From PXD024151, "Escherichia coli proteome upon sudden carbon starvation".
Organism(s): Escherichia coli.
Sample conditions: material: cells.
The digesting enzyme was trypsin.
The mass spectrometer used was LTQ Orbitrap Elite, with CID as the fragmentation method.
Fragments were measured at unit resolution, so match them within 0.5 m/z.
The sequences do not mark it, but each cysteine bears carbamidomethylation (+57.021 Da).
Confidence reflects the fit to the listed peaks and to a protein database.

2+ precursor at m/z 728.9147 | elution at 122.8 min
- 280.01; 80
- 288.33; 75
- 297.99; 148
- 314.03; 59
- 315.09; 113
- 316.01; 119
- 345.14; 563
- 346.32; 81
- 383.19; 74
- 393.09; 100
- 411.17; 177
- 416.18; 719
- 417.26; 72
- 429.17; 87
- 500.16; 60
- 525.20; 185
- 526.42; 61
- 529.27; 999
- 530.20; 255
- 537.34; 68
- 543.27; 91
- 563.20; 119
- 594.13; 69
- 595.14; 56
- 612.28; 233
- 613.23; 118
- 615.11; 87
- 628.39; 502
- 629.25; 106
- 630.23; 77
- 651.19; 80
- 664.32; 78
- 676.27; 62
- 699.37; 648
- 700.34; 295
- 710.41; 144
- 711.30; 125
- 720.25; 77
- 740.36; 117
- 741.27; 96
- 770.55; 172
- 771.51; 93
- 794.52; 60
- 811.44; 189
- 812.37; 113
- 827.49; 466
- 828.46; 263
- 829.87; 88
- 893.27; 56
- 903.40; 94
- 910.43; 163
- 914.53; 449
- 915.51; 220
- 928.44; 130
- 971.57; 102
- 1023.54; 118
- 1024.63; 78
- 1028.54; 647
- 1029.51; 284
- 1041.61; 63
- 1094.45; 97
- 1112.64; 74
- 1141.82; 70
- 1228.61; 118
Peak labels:
| m/z | ion |
|---|---|
| 345.14 | y3 |
| 416.18 | y4 |
| 529.27 | y5 |
| 628.39 | y6 |
| 699.37 | y7 |
| 770.55 | y8 |
| 827.49 | y9 |
| 914.53 | y10 |
| 1028.54 | y11 |
| 1228.61 | y13 |
| 664.32 | y14^2 |
| 316.01 | b3 |
| 429.17 | b4 |
| 543.27 | b5 |
| 630.23 | b6 |
| 928.44 | b10 |
| 1041.61 | b11 |
| 1112.64 | b12 |
| 411.17 | b4-H2O |
| 525.20 | b5-H2O |
| 612.28 | b6-H2O |
| 740.36 | b8-H2O |
| 811.44 | b9-H2O |
| 910.43 | b10-H2O |
| 1023.54 | b11-H2O |
| 1094.45 | b12-H2O |
| 417.26 | y4 iso1 |
| 530.20 | y5 iso1 |
| 629.25 | y6 iso1 |
| 700.34 | y7 iso1 |
| 771.51 | y8 iso1 |
| 828.46 | y9 iso1 |
| 915.51 | y10 iso1 |
| 1029.51 | y11 iso1 |
Rank 1: EVSLNSGAAVLAGLR
Probability correct: 99%
Monoisotopic mass: 1455.8045 Da; Error: +7.1 ppm; Matched intensity: 77%; Cleavages seen: 12 of 14; Taxon: Escherichia coli; Residues the ladder does not order: G13-R15